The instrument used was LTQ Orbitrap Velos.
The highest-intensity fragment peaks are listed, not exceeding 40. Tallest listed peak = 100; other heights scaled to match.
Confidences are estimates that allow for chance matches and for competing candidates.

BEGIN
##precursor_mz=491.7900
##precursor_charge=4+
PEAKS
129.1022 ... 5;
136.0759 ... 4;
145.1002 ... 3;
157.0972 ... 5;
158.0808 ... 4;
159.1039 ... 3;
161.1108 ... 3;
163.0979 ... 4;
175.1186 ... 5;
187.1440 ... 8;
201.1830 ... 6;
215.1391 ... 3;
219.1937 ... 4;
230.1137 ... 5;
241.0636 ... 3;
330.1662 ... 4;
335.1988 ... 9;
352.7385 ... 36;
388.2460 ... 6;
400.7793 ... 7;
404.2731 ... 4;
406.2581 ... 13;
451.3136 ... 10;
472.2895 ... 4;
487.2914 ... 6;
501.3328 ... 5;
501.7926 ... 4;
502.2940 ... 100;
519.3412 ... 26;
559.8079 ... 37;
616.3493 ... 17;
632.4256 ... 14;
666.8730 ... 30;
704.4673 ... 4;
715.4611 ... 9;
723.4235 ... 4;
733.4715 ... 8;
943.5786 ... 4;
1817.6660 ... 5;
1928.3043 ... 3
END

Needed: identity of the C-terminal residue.
Arginine, written R.

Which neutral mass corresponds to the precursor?
Neutral mass = 4 × (m/z − 1.00728) = 1963.131 Da.

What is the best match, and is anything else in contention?
[iTRAQ8plex]-TLLTLDPSDPK[iTRAQ8plex]R 0.90

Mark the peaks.
175.1186: y1, 704.4673: y3, 352.7385: y3^2, 502.2940: y6^2, 335.1988: y6^3, 559.8079: y7^2, 616.3493: y8^2, 666.8730: y9^2, 406.2581: b1, 519.3412: b2, 632.4256: b3, 733.4715: b4, 501.3328: b2-18, 715.4611: b4-18, 943.5786: b6-18, 487.2914: precursor-18^4, 187.1440: int LT-28, 215.1391: int LT, 330.1662: int TLD

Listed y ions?
y1, y3, y6, y7, y8 and y9.